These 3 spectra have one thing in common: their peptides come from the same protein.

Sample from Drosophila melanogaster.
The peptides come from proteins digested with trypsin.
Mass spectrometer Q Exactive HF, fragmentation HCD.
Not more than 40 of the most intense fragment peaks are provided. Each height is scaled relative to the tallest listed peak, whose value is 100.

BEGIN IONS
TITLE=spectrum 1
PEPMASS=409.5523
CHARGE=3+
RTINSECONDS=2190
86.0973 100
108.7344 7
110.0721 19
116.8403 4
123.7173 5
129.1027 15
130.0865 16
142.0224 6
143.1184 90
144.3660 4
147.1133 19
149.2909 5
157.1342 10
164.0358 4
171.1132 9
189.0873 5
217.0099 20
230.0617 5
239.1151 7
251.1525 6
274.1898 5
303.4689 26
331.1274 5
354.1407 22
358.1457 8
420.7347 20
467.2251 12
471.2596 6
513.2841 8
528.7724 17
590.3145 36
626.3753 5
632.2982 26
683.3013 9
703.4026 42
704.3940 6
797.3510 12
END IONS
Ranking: {"GLDTHITDNIK": 0.99}
Identified fragments:
ion	m/z
immonium L/I	86.0973
immonium H	110.0721
y1-H2O	129.1027
y1-NH3	130.0865
a2	143.1184
y1	147.1133
b2	171.1132
internal TH	239.1151
internal HI	251.1525
internal TDN	331.1274
internal DTH	354.1407
y7²⁺	420.7347
internal LDTH	467.2251
y8²⁺	471.2596
y9²⁺	528.7724
y5	590.3145
y6	703.4026

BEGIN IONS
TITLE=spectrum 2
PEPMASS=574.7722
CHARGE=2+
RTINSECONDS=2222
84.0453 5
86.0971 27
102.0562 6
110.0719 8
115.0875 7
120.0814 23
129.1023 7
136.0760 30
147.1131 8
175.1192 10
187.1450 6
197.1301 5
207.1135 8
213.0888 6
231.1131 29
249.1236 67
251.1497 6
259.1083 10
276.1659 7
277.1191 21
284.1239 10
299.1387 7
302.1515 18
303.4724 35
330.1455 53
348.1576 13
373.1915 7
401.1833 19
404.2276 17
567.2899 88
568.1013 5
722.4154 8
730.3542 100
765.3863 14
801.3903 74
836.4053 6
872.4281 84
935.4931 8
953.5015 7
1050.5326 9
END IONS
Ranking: {"EFAAYYQTR": 0.99}
Identified fragments:
ion	m/z
immonium E-H2O	84.0453
a1	102.0562
immonium F	120.0814
immonium Y	136.0760
y1	175.1192
a2	249.1236
b2-H2O	259.1083
y2	276.1659
b2	277.1191
b3-H2O	330.1455
b3	348.1576
b4-H2O	401.1833
y3	404.2276
y4	567.2899
y5	730.3542
y6	801.3903
y7	872.4281

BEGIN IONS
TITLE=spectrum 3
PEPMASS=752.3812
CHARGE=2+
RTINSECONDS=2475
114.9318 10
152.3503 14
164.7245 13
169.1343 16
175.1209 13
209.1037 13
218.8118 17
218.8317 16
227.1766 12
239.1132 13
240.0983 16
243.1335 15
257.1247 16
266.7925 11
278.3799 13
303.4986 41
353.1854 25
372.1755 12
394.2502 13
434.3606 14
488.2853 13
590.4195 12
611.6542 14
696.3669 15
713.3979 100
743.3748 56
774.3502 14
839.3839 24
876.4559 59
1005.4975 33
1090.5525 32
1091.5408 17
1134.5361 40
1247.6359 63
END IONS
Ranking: {"QQLEEYPQLAER": 0.90}
Identified fragments:
ion	m/z
y1	175.1209
b2-H2O	239.1132
b2-NH3	240.0983
internal LE	243.1335
b2	257.1247
b3-NH3	353.1854
internal LEE	372.1755
y4	488.2853
y6-NH3	696.3669
y6	713.3979
p-H2O²⁺	743.3748
y7	876.4559
y8	1005.4975
y9	1134.5361
y10	1247.6359

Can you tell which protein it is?
LD38689p (TTLL12, Q7JVG6).

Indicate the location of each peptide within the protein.
QQLEEYPQLAER (106-117), EFAAYYQTR (379-387), GLDTHITDNIK (406-416).

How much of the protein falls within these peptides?
5% of the sequence (32 out of 626 residues).